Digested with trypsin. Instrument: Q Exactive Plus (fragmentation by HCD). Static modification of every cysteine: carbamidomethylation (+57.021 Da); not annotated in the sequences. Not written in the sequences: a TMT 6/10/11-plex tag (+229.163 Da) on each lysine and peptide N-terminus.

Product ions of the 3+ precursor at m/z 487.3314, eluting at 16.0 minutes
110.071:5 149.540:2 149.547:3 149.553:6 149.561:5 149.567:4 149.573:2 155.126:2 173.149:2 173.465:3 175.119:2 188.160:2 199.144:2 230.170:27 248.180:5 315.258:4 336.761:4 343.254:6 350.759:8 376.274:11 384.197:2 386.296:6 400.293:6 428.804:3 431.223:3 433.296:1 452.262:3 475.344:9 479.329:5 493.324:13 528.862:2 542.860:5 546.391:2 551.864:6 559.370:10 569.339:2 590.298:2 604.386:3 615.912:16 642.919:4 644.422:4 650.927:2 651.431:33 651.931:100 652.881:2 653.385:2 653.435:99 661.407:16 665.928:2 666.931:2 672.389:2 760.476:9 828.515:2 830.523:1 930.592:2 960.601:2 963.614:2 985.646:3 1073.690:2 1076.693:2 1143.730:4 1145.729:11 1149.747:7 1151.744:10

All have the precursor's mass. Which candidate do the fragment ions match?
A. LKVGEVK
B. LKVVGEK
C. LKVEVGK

Candidate A, LKVGEVK.

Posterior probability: 99%
Identified fragments: {"tag ion": 230.170, "a1": 315.258, "b1": 343.254, "b2²⁺": 350.759, "y1": 376.274, "b3²⁺": 400.293, "b4²⁺": 428.804, "y2": 475.344, "b5²⁺": 493.324, "b6²⁺": 542.860, "y6²⁺": 559.370, "y3": 604.386, "y4": 661.407, "y5": 760.476, "b5": 985.646}